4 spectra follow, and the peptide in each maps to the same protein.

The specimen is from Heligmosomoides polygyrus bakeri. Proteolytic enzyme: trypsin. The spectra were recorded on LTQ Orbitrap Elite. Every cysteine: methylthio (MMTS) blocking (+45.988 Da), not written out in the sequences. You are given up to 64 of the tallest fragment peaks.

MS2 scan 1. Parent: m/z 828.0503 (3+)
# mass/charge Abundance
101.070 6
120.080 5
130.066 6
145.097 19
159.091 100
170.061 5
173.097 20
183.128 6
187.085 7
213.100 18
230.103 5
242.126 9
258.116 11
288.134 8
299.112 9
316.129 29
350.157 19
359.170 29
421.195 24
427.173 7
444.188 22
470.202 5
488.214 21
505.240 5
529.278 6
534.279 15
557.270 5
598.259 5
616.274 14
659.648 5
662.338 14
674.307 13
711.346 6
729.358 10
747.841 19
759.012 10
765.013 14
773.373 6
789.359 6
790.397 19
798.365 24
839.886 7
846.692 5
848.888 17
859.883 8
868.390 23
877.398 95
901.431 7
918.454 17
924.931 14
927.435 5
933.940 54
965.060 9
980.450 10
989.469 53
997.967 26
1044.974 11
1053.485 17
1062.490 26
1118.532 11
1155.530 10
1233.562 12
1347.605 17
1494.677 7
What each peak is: y2 = 213.100, y3 = 350.157, y4 = 421.195, y5 = 534.279, y6 = 662.338, y7 = 790.397, y8 = 918.454, y10 = 1118.532, y11 = 1233.562, y12 = 1347.605, y12(2+) = 674.307, y13 = 1494.677, y13(2+) = 747.841, y14(2+) = 798.365, y15(2+) = 848.888, y16(2+) = 877.398, y17(2+) = 933.940, y18(2+) = 997.967, y19(2+) = 1062.490, y20(2+) = 1155.530, b3 = 359.170, b4 = 488.214, b5 = 616.274, b6 = 729.358, y7-NH3 = 773.373, y8-NH3 = 901.431, y14-H2O(2+) = 789.359, y15-H2O(2+) = 839.886, y16-H2O(2+) = 868.390, y17-H2O(2+) = 924.931, y19-H2O(2+) = 1053.485, b4-H2O = 470.202, b5-H2O = 598.259, b6-H2O = 711.346, a2 = 145.097, internal WE-CO = 288.134, internal WE = 316.129, internal WEQ = 444.188, internal WEQL = 557.270, Q immonium = 101.070, F immonium = 120.080, W immonium = 159.091
Putative peptide: TAWEQLGTTFNDEAQQQLAHHG
Estimated confidence: 99%
Other possibilities: none close

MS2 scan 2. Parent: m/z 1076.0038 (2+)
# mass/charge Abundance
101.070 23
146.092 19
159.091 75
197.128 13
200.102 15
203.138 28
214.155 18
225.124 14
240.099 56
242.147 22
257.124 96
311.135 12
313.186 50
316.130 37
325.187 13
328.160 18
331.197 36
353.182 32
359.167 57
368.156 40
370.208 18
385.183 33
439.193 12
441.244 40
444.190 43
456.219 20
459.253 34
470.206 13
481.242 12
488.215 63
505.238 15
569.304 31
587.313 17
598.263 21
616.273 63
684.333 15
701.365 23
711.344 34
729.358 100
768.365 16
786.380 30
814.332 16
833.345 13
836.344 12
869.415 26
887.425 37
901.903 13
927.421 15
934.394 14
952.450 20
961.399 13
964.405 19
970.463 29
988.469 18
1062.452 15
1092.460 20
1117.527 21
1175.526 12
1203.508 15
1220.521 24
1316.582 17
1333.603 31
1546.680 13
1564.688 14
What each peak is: y2 = 203.138, y3 = 331.197, y4 = 459.253, y5 = 587.313, b3 = 359.167, b4 = 488.215, b5 = 616.273, b6 = 729.358, b7 = 786.380, b8 = 887.425, b9 = 988.469, b14 = 1564.688, y3-H2O = 313.186, y4-H2O = 441.244, b4-H2O = 470.206, b5-H2O = 598.263, b6-H2O = 711.344, b7-H2O = 768.365, b8-H2O = 869.415, b9-H2O = 970.463, b10-H2O = 1117.527, b14-H2O = 1546.680, a6 = 701.365, internal AQ = 200.102, internal QL-CO = 214.155, internal QL = 242.147, internal QQ = 257.124, internal WE = 316.130, internal AQQ = 328.160, internal QQL = 370.208, internal QQQ = 385.183, internal WEQ = 444.190, internal AQQQ = 456.219, Q immonium = 101.070, W immonium = 159.091
Putative peptide: TAWEQLGTTFNDEAQQQLA
Estimated confidence: 99%
Other possibilities: none close

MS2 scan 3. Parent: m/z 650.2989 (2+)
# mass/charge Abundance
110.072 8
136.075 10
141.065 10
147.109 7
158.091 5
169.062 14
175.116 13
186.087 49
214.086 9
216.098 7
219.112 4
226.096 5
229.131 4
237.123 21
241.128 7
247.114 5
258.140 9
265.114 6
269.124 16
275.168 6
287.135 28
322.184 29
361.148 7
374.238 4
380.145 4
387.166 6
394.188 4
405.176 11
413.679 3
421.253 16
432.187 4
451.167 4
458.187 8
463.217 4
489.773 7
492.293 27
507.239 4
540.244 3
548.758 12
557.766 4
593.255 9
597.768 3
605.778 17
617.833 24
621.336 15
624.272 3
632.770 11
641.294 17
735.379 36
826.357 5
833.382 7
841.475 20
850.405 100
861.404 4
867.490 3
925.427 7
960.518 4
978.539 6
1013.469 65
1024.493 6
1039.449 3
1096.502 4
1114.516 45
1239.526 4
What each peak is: y2 = 322.184, y3 = 421.253, y4 = 492.293, y5 = 621.336, y6 = 735.379, y7 = 850.405, y8 = 1013.469, y8(2+) = 507.239, y9 = 1114.516, y9(2+) = 557.766, b2 = 186.087, b3 = 287.135, y7-NH3 = 833.382, y9-H2O = 1096.502, y9-H2O(2+) = 548.758, y10-H2O(2+) = 605.778, b2-NH3 = 169.062, b3-H2O = 269.124, b4-H2O = 432.187, a2 = 158.091, prec-H2O(2+) = 641.294, internal NT = 216.098, internal TYD = 380.145, Y immonium = 136.075
Putative peptide: ANTYDNEAVFR
Estimated confidence: 99%
Other possibilities: none close

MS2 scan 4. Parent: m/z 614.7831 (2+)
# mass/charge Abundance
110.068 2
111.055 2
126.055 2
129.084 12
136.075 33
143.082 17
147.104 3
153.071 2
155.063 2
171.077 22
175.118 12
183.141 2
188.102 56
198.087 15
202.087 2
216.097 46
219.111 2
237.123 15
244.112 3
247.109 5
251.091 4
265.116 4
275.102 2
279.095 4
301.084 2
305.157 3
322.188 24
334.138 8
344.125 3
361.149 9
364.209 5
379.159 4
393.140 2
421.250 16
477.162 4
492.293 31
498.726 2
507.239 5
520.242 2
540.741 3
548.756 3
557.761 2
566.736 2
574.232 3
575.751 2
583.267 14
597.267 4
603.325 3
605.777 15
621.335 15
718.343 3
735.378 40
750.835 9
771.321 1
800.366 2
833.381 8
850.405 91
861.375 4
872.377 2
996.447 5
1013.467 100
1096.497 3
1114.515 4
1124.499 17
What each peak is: y1 = 175.118, y2 = 322.188, y4 = 492.293, y5 = 621.335, y6 = 735.378, y7 = 850.405, y8 = 1013.467, y8(2+) = 507.239, y9 = 1114.515, y9(2+) = 557.761, b2 = 216.097, b3 = 379.159, y5-H2O = 603.325, y7-NH3 = 833.381, y8-NH3 = 996.447, y8-NH3(2+) = 498.726, y9-H2O = 1096.497, y9-H2O(2+) = 548.756, b2-H2O = 198.087, b3-H2O = 361.149, b4-NH3 = 477.162, a2 = 188.102, prec-H2O(2+) = 605.777, internal TY-CO = 237.123, internal TY-H2O = 247.109, internal TY = 265.116, internal YD = 279.095, internal YDN = 393.140, Y immonium = 136.075
Putative peptide: NTYDNEAVFR
Estimated confidence: 99%
Other possibilities: none close

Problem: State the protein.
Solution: GLOBIN domain-containing protein (HPBE_LOCUS8958, A0A183FNA3).

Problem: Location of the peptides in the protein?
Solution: ANTYDNEAVFR (97-107), NTYDNEAVFR (98-107), TAWEQLGTTFNDEAQQQLA (151-169), TAWEQLGTTFNDEAQQQLAHHG (151-172).

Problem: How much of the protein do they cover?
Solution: 33 of 176 residues; coverage 19%.